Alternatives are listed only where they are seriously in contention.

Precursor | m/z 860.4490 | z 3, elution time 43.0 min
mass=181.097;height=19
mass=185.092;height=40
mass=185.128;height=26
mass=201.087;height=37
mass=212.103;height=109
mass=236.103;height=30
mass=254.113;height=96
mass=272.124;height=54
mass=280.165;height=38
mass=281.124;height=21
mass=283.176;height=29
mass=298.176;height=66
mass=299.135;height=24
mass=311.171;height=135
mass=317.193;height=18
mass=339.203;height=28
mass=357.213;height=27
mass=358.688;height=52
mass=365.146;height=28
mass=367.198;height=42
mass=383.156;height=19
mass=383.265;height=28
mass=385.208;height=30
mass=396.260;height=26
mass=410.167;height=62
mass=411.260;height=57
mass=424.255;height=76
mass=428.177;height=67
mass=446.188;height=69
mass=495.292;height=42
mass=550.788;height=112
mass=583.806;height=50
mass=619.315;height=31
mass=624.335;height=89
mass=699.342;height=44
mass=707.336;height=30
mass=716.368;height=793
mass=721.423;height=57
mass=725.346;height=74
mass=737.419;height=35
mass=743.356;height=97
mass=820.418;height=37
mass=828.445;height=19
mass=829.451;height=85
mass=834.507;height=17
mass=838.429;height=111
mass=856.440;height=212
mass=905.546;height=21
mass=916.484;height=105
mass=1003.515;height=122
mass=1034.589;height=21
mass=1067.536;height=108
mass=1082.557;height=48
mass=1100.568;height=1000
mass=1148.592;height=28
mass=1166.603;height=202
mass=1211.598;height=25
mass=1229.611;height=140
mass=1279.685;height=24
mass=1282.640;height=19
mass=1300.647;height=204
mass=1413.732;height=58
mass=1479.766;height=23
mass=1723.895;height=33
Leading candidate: AGSTEPTVIPNVIAEPSSLPSNTAAR
Estimated probability: 99%
Chemical formula: C110H183N31O40; Error: +0.5 ppm; Matched intensity: 89%; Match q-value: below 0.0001; Protein: Acetyl-CoA hydrolase (CTHT_0015140, G0S1X1); Residues the ladder does not order: A1-E5, P6-V8, P10-N11, S21-T23, A24-R26
Matched peaks: y3+ 317.193, y6+ 619.315, y7+ 716.368, y7++ 358.688, y8+ 829.451, y9+ 916.484, y10+ 1003.515, y11+ 1100.568, y11++ 550.788, y12+ 1229.611, y13+ 1300.647, y14+ 1413.732, y17+ 1723.895, b5+ 446.188, b8+ 743.356, b9+ 856.440, b11+ 1067.536, b12+ 1166.603, b13+ 1279.685, b15+ 1479.766, y7-NH3+ 699.342, y11-H2O+ 1082.557, y12-H2O+ 1211.598, y13-H2O+ 1282.640, b4-H2O+ 299.135, b5-H2O+ 428.177, b8-H2O+ 725.346, b9-H2O+ 838.429, b12-H2O+ 1148.592, a9+ 828.445, int(PS) 185.092, int(IA) 185.128, int(AE) 201.087, int(PN) 212.103, int(PSS-H2O) 254.113, int(PSS) 272.124, int(PTV-H2O) 280.165, int(PTV) 298.176, int(PNV) 311.171, int(PSSL) 385.208, int(PTVI) 411.260, int(VIPN) 424.255, int(PNVIA) 495.292, int(PNVIAE) 624.335

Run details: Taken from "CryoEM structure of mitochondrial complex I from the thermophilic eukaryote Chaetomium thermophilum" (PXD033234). The material is from Thermochaetoides thermophila. The sample was digested using trypsin. MS instrument: Orbitrap Fusion Lumos | fragmentation: HCD.